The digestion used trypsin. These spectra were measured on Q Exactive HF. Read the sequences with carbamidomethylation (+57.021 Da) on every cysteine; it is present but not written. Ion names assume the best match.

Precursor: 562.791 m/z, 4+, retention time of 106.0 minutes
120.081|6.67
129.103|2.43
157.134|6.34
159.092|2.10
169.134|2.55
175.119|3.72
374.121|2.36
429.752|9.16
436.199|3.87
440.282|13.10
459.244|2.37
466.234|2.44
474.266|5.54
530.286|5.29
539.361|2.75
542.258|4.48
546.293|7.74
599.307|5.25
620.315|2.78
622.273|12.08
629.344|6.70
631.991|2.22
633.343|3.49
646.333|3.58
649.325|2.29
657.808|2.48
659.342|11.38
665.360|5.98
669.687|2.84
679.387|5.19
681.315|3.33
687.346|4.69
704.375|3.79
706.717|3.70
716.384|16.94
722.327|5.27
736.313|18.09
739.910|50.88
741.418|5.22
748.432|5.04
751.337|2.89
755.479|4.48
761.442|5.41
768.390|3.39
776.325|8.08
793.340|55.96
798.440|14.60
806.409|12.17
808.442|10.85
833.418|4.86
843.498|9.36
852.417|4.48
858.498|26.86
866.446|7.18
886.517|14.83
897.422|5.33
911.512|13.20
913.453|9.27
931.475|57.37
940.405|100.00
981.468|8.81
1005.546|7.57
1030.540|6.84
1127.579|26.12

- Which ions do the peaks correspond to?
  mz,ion
175.12,y1 +R
459.24,y3 +HF
530.29,y4 +A
629.34,y5 +V
716.38,y6 +S
931.48,y8 +SQ
466.23,y8 2+
1030.54,y9 +V
1127.58,y10 +P
659.34,b6
806.41,b7 +F
913.45,y8-H2O
620.32,y11-NH3 2+
542.26,b5-H2O
120.08,immonium F

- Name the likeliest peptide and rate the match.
  KDSQTVFVSEPVSQSVAHFR
Confidence: high, 99%
Likely co-fragmented peptide: AIFGNWCTR/2 at m/z 562.77, with y3 436.20, y4 622.27, y6 793.34, y7 940.41